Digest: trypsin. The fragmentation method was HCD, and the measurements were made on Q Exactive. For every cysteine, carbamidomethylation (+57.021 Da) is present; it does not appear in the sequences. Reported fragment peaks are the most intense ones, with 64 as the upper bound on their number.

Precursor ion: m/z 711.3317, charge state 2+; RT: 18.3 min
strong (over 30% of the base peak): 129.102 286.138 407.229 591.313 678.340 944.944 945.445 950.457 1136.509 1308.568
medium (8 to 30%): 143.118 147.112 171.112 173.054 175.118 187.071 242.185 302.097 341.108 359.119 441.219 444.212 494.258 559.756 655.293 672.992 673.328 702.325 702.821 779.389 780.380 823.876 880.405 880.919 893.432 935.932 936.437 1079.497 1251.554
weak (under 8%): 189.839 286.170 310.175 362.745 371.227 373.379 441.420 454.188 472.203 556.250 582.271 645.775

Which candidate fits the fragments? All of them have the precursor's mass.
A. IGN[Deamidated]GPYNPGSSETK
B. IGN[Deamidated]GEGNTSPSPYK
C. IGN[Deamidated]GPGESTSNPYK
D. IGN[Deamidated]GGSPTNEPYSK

Candidate B. Match counts for b and y ions: 7 for A, 16 for B, 9 for C and 8 for D.

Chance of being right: 0.99
Peak identities: y1-H2O at 129.102, a2 at 143.118, y1 at 147.112, b2 at 171.112, int GN[Deamidated] at 173.054, int GE at 187.071, b3 at 286.138, int N[Deamidated]GE at 302.097, y2 at 310.175, int GN[Deamidated]GE at 359.119, y3 at 407.229, b5-H2O at 454.188, b5 at 472.203, y4 at 494.258, y11-H2O++ at 559.756, y5 at 591.313, y13-H2O++ at 645.775, y6 at 678.340, parent-H2O++ at 702.325, parent-NH3++ at 702.821, y7 at 779.389, y8 at 893.432, y9 at 950.457, y10 at 1079.497, y11 at 1136.509, y12 at 1251.554, y13 at 1308.568